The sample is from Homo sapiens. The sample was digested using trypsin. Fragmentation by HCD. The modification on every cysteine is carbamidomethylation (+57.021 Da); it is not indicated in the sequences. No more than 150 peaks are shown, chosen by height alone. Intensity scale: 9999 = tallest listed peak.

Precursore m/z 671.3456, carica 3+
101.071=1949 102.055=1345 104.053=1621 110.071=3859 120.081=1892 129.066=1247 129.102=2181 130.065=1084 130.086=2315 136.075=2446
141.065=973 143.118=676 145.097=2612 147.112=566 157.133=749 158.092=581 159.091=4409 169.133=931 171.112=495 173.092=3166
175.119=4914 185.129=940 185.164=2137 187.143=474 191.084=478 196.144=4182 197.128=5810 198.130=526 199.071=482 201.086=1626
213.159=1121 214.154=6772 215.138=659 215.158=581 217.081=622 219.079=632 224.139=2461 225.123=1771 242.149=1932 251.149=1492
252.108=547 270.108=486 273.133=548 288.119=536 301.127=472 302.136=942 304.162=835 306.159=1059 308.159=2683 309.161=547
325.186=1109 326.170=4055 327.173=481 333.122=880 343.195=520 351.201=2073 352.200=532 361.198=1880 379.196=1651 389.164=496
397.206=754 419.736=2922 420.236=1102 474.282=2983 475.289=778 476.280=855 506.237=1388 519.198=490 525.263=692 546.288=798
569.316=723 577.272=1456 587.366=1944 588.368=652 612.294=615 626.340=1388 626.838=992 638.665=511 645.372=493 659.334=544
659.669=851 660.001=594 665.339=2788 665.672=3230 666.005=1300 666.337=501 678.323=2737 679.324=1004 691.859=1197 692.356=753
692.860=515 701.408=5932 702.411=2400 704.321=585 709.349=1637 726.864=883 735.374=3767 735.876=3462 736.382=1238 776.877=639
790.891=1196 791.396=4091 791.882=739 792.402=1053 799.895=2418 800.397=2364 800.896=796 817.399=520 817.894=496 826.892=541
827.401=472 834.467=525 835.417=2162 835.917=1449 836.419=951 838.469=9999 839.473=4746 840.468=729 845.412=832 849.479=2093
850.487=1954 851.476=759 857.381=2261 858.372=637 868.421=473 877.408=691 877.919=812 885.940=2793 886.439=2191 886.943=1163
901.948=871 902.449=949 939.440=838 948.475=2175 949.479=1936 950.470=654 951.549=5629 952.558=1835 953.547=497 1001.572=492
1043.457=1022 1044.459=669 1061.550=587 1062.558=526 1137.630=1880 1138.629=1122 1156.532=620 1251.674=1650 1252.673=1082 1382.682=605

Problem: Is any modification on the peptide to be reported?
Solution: Nope.

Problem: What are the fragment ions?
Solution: 175.119: y1 | 361.198: y2 | 474.282: y3 | 587.366: y4 | 701.408: y5 | 838.469: y6 | 419.736: y6(2+) | 951.549: y7 | 476.280: y7(2+) | 1137.630: y8 | 569.316: y8(2+) | 1251.674: y9 | 626.340: y9(2+) | 691.859: y10(2+) | 735.374: y11(2+) | 799.895: y12(2+) | 835.417: y13(2+) | 885.940: y14(2+) | 242.149: b2 | 343.195: b3 | 158.092: y1-NH3 | 726.864: y11-NH3(2+) | 790.891: y12-H2O(2+) | 224.139: b2-H2O | 225.123: b2-NH3 | 325.186: b3-H2O | 326.170: b3-NH3 | 397.206: b4-NH3 | 525.263: b5-H2O | 612.294: b6-H2O | 857.381: b8-H2O | 858.372: b8-NH3 | 1043.457: b9-H2O | 704.321: b12-H2O(2+) | 101.071: a1 | 214.154: a2 | 665.339: precursor-H2O(3+) | 145.097: internal TA-CO | 173.092: internal TA | 187.143: internal LT-CO | 191.084: internal SM-CO | 197.128: internal LT-H2O | 199.071: internal ES-H2O | 201.086: internal AE | 215.138: internal LT | 217.081: internal ES | 219.079: internal SM | 251.149: internal LH | 252.108: internal HN | 270.108: internal AES-H2O | 273.133: internal NW-CO | 288.119: internal AES | 301.127: internal NW | 302.136: internal TAE | 333.122: internal SMN | 389.164: internal TAES | 519.198: internal SMNW | 102.055: imm E | 104.053: imm M | 110.071: imm H | 159.091: imm W | 198.130: internal LT-H2O M+1 | 215.158: a2 M+1 | 327.173: b3-NH3 M+1 | 420.236: y6(2+) M+1 | 475.289: y3 M+1 | 588.368: y4 M+1 | 626.838: y9(2+) M+1 | 665.672: precursor-H2O(3+) M+1 | 666.005: precursor-H2O(3+) M+2 | 666.337: precursor-H2O(3+) M+3 | 692.356: y10(2+) M+1 | 692.860: y10(2+) M+2 | 702.411: y5 M+1 | 735.876: y11(2+) M+1 | 736.382: y11(2+) M+2 | 800.397: y12(2+) M+1 | 800.896: y12(2+) M+2 | 835.917: y13(2+) M+1 | 836.419: y13(2+) M+2 | 839.473: y6 M+1 | 886.439: y14(2+) M+1 | 886.943: y14(2+) M+2 | 952.558: y7 M+1 | 1044.459: b9-H2O M+1 | 1138.629: y8 M+1 | 1252.673: y9 M+1

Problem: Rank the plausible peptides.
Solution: QLTAESMNWLHNILWR
Estimated confidence: confident